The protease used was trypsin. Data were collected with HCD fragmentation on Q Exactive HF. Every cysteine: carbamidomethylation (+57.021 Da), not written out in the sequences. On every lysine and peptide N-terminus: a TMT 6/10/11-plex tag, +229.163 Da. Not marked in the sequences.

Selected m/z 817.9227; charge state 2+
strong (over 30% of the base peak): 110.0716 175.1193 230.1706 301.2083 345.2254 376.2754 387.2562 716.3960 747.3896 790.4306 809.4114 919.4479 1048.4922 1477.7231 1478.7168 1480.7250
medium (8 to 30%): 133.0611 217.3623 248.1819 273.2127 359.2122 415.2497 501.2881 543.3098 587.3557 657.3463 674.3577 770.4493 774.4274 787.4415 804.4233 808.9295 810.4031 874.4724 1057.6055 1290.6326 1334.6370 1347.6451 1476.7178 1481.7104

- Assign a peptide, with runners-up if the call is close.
  ANQNFDEIEGIR 99%

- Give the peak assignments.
  y_1+ 175.1193 | whole tag 230.1706 | a_1+ 273.2127 | b_1+ 301.2083 | y_3+ 345.2254 | a_2+ 387.2562 | b_2+ 415.2497 | b_3+ 543.3098 | y_5+ 587.3557 | y_6+ 716.3960 | b_5+ 804.4233 | precursor-NH3++ 809.4114 | b_6+ 919.4479 | b_7+ 1048.4922 | y_11+ 1334.6370 | b_10+ 1347.6451

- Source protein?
  Kinase D-interacting substrate of 220 kDa (Kidins220, Q9EQG6), residues 1687 to 1698.

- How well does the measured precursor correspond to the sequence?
  That is an error of +2.8 ppm, since the calculated m/z is 817.9204.